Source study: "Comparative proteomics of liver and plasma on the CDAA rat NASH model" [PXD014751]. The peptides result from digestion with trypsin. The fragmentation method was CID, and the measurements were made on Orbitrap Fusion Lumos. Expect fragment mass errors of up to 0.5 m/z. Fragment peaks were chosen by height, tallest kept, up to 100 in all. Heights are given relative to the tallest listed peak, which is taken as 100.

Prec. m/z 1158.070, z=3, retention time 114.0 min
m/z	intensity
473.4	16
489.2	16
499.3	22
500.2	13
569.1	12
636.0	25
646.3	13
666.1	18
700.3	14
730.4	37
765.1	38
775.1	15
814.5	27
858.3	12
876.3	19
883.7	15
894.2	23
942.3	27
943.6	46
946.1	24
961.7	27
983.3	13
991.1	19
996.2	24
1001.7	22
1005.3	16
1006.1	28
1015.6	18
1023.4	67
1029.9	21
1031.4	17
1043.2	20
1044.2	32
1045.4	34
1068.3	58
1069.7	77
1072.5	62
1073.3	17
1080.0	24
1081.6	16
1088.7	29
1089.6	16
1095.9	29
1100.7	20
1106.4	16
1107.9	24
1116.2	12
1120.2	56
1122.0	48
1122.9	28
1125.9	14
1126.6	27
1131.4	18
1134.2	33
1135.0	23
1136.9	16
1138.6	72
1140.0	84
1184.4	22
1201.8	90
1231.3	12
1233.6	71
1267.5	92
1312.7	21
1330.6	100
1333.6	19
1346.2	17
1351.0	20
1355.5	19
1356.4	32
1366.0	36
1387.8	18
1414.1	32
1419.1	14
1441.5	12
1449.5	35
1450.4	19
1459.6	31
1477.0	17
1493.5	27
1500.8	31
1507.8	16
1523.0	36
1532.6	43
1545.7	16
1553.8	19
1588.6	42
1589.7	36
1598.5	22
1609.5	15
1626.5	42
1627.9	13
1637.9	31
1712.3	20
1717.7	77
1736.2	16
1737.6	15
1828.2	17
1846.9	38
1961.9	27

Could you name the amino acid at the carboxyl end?
The residue is glutamate (E).

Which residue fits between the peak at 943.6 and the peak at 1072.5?
The spacing of 128.9 matches glutamate (E), whose residue mass is 129.0.

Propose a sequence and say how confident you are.
(tmt)-NEPEDEEEEEEEEDDEDEEEEDEDEE
Match probability: 0.99

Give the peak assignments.
473.4 (b2) | 765.1 (y6) | 814.5 (b5) | 876.3 (y7-18) | 894.2 (y7) | 943.6 (b6) | 1023.4 (y8) | 1029.9 (b15-18^2) | 1072.5 (b7) | 1267.5 (y10) | 1330.6 (b9) | 1419.1 (b21^2) | 1441.5 (b10-18) | 1459.6 (b10) | 1493.5 (y12-18) | 1588.6 (b11) | 1589.7 (b11 13C) | 1598.5 (b24^2) | 1626.5 (y13) | 1717.7 (b12) | 1737.6 (y14-18) | 1961.9 (b14)

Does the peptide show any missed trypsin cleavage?
There are none.

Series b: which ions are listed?
b2, b5, b6, b7, b9, b10, b11, b12, b14, b21 and b24.

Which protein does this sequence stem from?
High mobility group protein B2 (Hmgb2, P52925), residues 185 to 210; the same sequence is also encoded elsewhere (other genes: 1).

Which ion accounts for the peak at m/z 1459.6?
m/z 1459.6 is assigned as b10, that is, the first 10 residues (NEPEDEEEEE), charge 1+.